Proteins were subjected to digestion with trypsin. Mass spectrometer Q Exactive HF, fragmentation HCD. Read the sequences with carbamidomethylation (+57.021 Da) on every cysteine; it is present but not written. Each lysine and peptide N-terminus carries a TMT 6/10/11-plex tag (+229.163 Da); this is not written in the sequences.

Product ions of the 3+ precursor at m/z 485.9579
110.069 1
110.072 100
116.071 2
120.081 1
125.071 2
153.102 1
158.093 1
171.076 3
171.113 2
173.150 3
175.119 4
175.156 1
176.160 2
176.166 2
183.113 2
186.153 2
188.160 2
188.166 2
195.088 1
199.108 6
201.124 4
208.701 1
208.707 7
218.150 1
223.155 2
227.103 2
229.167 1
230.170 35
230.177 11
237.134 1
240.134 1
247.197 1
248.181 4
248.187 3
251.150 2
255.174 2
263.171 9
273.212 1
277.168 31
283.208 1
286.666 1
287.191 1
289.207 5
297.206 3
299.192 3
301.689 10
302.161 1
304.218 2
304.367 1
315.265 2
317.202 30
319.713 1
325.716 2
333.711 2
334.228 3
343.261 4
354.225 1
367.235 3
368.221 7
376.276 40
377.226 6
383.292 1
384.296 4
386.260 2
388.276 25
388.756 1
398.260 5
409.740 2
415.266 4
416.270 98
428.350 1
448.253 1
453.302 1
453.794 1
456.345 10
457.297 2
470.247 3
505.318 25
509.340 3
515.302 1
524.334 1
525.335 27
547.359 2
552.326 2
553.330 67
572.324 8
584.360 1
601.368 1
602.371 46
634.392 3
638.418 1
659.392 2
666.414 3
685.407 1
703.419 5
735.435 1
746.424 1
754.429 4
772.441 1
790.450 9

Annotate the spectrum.
H immonium = 110.07; b2 = 416.27; b3 = 553.33; y3 = 602.37; y1 = 376.28; whole tag = 230.17; b3^2 = 277.17; b1 = 317.20; a3 = 525.34; a2 = 388.28; y2 = 505.32; y3^2 = 301.69; y5 = 790.45; b5-H2O^2 = 368.22; internal TP = 199.11; b5^2 = 377.23; b2-H2O = 398.26; y4 = 703.42; a1 = 289.21; internal IS = 201.12; b4 = 666.41; internal HI-CO = 223.16; internal PE = 227.10; internal HI = 251.15; b4^2 = 333.71; internal IS-H2O = 183.11; internal TP-CO = 171.11; a4 = 638.42; y4-H2O = 685.41; b5-H2O = 735.44; y5-H2O = 772.44; y3-H2O = 584.36; internal VH = 237.13

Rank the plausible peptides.
1. SVHISTPEK [very strong, 99%]

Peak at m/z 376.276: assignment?
The annotation at m/z 376.276 is y1, which stands for the last residue (K), charge 1+.

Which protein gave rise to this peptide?
Protein ITPRID2 (ITPRID2, P28290), residues 437 to 445.

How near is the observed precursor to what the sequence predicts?
Referenced to the computed m/z of 485.9572, the error is +1.4 ppm.